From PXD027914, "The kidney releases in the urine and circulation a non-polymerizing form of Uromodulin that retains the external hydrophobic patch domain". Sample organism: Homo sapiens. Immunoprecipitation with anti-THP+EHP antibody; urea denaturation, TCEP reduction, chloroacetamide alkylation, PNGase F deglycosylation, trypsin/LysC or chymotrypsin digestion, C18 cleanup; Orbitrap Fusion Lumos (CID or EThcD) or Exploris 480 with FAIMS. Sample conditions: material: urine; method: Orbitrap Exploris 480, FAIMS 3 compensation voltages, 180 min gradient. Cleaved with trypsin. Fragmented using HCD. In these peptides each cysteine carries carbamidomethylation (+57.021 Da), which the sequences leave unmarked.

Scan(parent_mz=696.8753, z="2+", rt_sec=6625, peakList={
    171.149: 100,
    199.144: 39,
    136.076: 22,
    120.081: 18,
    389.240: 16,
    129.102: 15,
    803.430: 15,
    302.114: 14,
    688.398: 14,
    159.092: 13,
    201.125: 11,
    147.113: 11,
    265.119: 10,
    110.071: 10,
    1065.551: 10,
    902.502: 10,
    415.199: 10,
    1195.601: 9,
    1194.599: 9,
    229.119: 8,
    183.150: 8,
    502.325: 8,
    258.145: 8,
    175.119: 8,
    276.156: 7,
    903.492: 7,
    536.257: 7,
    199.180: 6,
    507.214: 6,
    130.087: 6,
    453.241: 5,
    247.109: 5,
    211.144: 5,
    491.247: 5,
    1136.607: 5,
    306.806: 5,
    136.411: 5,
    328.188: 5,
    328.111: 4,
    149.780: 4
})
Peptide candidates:
#1 VVEYVDWILEK (99%)
Modified residues: none | Calculated mass: 1391.7337 Da | Error: +1.7 ppm | Cleavages seen: 9 of 10 | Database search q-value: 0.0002 | Protein: Coagulation factor XI (F11, P03951) | Organism: Homo sapiens | Precursor neutral mass: 1391.736 Da | Cleavage: one end was not made by the enzyme | Residues whose order the peaks leave open: none
Peak annotations: 129.102 y1-H2O, 130.087 y1-NH3, 136.076 immonium Y, 147.113 y1, 159.092 immonium W, 171.149 a2, 199.144 b2, 201.125 internal VE-CO, 229.119 internal VE, 258.145 y2-H2O, 276.156 y2, 302.114 internal DW, 328.188 b3, 389.240 y3, 415.199 internal DWI, 491.247 b4, 502.325 y4, 688.398 y5, 803.430 y6, 902.502 y7, 1065.551 y8, 1194.599 y9, 1195.601 y9 M+1